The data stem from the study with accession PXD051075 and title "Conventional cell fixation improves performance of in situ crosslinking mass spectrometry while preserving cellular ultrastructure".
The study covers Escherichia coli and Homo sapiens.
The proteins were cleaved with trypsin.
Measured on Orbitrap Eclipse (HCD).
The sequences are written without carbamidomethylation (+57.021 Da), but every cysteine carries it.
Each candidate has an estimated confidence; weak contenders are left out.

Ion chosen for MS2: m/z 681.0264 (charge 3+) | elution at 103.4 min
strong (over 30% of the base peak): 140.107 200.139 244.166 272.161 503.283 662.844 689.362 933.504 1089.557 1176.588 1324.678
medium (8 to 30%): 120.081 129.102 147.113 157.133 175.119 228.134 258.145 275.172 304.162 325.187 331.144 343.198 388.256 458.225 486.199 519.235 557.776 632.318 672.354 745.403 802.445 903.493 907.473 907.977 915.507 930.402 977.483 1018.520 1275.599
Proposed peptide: none found
Neutral mass: 2040.057 Da